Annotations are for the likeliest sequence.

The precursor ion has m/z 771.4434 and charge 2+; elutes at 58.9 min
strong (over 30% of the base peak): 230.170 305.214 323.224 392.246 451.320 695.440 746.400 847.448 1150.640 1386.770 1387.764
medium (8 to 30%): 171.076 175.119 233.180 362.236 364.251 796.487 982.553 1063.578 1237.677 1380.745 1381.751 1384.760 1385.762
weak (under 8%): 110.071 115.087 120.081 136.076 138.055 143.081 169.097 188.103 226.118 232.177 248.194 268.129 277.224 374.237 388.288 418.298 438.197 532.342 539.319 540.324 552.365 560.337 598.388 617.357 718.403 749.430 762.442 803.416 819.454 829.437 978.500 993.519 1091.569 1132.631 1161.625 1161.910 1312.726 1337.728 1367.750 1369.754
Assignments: 120.08 [imm. F], 169.10 [PA internal], 226.12 [PAG internal], 305.21 [whole tag], 364.25 [a1+], 392.25 [b1+], 451.32 [y1+], 532.34 [a3+], 560.34 [b3+], 598.39 [y2+], 617.36 [b4+], 695.44 [y3+], 718.40 [a5+], 746.40 [b5+], 762.44 [parent-H2O++], 796.49 [y4+], 819.45 [a6+], 829.44 [b6-H2O+], 847.45 [b6+], 982.55 [y6+], 1063.58 [a8+], 1091.57 [b8+], 1132.63 [y8-H2O+], 1150.64 [y8+]
Proposed peptide: [+304.2071]-SPAGETPFK[+304.2071] (99%)
Chemical formula: C58[13C]14H114N12[15N]4O20 | Theoretical neutral mass: 1540.8746 Da | Mass error: -1.6 ppm | Intensity explained: 55% | Backbone bonds with an ion: 7 of 8 | Protein match: Protein O-glucosyltransferase 3 (POGLUT3, Q7Z4H8) | Precursor neutral mass: 1540.872 Da

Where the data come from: Origin (species): Homo sapiens. The protease used was trypsin. The measurements used Orbitrap Exploris 480 as the mass spectrometer and HCD for fragmentation.